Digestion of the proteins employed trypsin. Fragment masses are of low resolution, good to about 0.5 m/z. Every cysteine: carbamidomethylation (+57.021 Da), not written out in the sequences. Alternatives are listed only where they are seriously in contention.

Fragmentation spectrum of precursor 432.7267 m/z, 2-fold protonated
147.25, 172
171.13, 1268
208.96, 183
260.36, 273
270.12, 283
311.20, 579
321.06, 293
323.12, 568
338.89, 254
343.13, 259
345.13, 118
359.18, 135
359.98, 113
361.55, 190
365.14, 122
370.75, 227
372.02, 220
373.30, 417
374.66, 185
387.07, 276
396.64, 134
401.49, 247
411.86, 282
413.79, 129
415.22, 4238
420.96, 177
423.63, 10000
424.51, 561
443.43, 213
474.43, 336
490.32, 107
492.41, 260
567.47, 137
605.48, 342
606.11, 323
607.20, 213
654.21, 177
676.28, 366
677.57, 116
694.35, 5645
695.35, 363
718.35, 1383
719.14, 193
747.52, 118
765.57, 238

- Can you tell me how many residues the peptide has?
  Number of residues: 8.

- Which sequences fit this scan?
  VASDFTPK [99%]

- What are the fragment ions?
  423.63  prec-H2O²⁺
694.35  y6
718.35  b7
171.13  b2
373.30  b4
676.28  y6-H2O
695.35  y6 M+1
474.43  y4-H2O
492.41  y4
765.57  y7

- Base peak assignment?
  m/z 423.63, ion prec-H2O²⁺, the whole peptide after loss of water.

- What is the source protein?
  tyrosinase (M408DRAFT_311628, A0A0C3ARA1), residues 418 to 425.